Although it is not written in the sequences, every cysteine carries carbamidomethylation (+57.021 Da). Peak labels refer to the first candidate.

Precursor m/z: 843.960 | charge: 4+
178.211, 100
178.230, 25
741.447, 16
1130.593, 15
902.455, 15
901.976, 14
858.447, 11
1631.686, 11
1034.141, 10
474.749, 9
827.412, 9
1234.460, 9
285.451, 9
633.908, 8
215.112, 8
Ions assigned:
| m/z | ion |
|---|---|
| 858.447 | y14^2 |
| 901.976 | y15^2 |
| 741.447 | b7 |
| 1130.593 | b10 |
Shortlist:
- KGELSIIPYEITLLSPCLHM(+15.99)LPHLHFGLK	60%

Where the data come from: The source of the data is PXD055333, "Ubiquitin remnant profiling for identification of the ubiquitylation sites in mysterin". Organism: Homo sapiens. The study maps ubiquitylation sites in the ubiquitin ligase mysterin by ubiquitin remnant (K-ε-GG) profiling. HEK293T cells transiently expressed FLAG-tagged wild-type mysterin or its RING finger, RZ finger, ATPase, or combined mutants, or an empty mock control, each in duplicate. Sample conditions: strain: HEK293T; material: cells; genotype: mysterin RING finger and ATPase mutant (H4014N/K2426A/K2775A) overexpression; extract: K-ε-GG ubiquitin remnant peptide enrichment. The digestion used trypsin. The instrument in this experiment was Orbitrap Fusion Lumos; ions were fragmented by HCD.